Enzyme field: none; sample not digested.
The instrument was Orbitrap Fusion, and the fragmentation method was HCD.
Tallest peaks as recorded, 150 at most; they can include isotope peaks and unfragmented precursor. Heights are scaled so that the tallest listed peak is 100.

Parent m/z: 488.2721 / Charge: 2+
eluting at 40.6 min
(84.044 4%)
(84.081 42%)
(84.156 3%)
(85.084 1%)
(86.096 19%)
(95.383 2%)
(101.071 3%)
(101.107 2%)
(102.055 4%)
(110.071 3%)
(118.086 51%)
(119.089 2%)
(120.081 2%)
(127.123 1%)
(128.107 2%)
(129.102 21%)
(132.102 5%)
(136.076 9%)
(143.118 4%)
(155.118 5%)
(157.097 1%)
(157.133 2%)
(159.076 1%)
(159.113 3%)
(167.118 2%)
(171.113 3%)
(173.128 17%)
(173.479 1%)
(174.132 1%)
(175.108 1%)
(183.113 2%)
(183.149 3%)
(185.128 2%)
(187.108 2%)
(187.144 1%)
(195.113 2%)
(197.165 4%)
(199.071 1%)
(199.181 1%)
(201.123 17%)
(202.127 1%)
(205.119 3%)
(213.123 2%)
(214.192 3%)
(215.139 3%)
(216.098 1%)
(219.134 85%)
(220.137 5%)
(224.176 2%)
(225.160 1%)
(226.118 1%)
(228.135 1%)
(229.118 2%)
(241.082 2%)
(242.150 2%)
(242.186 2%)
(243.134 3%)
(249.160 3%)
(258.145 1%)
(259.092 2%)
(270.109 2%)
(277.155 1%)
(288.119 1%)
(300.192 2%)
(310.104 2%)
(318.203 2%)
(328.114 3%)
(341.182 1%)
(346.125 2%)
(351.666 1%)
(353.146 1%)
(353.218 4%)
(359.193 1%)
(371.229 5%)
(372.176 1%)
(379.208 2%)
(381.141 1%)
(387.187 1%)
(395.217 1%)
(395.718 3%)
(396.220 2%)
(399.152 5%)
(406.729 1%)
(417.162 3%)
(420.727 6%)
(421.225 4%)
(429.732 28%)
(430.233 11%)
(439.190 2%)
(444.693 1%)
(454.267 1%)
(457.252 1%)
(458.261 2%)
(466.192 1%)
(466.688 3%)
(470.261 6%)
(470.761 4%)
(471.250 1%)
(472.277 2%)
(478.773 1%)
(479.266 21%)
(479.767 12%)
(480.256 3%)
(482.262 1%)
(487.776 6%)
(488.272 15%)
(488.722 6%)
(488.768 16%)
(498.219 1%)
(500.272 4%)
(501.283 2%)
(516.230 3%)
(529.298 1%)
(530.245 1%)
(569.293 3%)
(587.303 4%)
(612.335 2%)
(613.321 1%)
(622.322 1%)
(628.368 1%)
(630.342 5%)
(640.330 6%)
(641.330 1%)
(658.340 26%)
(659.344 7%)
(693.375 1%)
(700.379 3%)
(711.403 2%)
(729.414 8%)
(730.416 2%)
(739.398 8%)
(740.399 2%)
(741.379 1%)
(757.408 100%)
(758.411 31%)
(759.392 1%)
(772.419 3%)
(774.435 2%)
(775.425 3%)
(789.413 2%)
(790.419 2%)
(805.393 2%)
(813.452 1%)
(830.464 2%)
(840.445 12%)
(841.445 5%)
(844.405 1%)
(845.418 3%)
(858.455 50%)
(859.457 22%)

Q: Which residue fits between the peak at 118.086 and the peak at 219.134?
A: Between the peaks lies a gap of 101.048, matching threonine (T), for which the residue mass is 101.048.

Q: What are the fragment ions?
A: E-H2O immonium = 84.044, K-NH3 immonium = 84.081, K-NH3 immonium isotope = 85.084, L/I immonium = 86.096, a1 = 101.107, E immonium = 102.055, y1 = 118.086, y1 isotope = 119.089, AV-CO internal = 143.118, SA internal = 159.076, AV internal = 171.113, y2-H2O = 201.123, y2-H2O isotope = 202.127, a2 = 214.192, LE-CO internal = 215.139, y2 = 219.134, y2 isotope = 220.137, b2-H2O = 224.176, b2-NH3 = 225.160, EE-H2O internal = 241.082, b2 = 242.186, LE internal = 243.134, SAV internal = 258.145, EE internal = 259.092, ESA-H2O internal = 270.109, ESA internal = 288.119, y3-H2O = 300.192, y3 = 318.203, EES-H2O internal = 328.114, EES internal = 346.125, b3-H2O = 353.218, SAVT internal = 359.193, b3 = 371.229, LEE internal = 372.176, b7++ = 379.208, ESAV internal = 387.187, EESA internal = 417.162, b8-H2O++ = 420.727, b8-H2O++ isotope = 421.225, b8++ = 429.732, b8++ isotope = 430.233, y5-H2O = 458.261, a4 = 472.277, p-H2O++ = 479.266, p-H2O++ isotope = 479.767, b4-H2O = 482.262, p++ = 488.272, b4 = 500.272, b5-H2O = 569.293, b5 = 587.303, a6 = 630.342, b6-H2O = 640.330, b6-H2O isotope = 641.330, b6 = 658.340, b6 isotope = 659.344, a7 = 729.414, a7 isotope = 730.416, b7-H2O = 739.398, b7-H2O isotope = 740.399, b7 = 757.408, b7 isotope = 758.411, a8 = 830.464, b8-H2O = 840.445, b8-H2O isotope = 841.445, b8 = 858.455, b8 isotope = 859.457

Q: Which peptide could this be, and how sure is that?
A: KLEESAVTV
Assignment confidence: 99%